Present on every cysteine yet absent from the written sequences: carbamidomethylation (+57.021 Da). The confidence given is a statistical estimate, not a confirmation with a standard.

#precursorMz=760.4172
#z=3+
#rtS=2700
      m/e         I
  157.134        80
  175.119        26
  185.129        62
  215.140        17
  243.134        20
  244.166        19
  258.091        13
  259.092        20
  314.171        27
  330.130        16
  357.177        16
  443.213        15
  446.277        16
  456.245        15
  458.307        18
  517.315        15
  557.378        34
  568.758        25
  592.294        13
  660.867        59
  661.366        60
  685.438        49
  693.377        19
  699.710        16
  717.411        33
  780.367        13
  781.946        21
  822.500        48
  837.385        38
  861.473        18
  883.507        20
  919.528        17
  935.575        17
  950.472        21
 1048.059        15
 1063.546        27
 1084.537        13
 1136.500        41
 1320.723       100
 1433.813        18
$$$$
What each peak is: [(175.12, "y1 +R"), (458.31, "y4 +IVA"), (557.38, "y5 +V"), (685.44, "y6 +Q"), (822.50, "y7 +H"), (935.58, "y8 +L"), (1320.72, "y11 +PCQ"), (660.87, "y11^2"), (1433.81, "y12 +L"), (717.41, "y12^2"), (883.51, "y15^2 +GFK"), (1048.06, "y18^2 +EEA"), (185.13, "b2 +AL"), (314.17, "b3 +E"), (443.21, "b4 +E"), (157.13, "a2"), (215.14, "int. LE-CO"), (243.13, "int. LE"), (258.09, "int. PC"), (259.09, "int. EE"), (330.13, "int. EEA"), (446.28, "int. GFKL"), (661.37, "y11^2 13C")]
Proposed peptides: {"ALEEAGFKLPCQLHQVIVAR": "high"}
Modifications: only the fixed ones
Chemical formula: C102H167N29O28S
Monoisotopic mass: 2278.2256 Da
Precursor error: +1.8 ppm
Intensity explained: 69%
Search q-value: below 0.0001
Organism: Mus musculus
Residues the ladder does not order: A1-L2, G6-K8, P10-Q12, I17-A19

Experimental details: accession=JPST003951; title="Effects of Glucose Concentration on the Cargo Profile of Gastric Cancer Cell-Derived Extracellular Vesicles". Organism: Mus musculus. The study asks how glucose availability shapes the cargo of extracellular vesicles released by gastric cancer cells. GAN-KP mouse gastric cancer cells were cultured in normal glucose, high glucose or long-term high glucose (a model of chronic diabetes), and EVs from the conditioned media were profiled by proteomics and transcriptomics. Recorded for this sample: strain: GAN-KP gastric cancer cells; material: extracellular vesicles from conditioned medium. The protease used was trypsin. Measured on Q Exactive.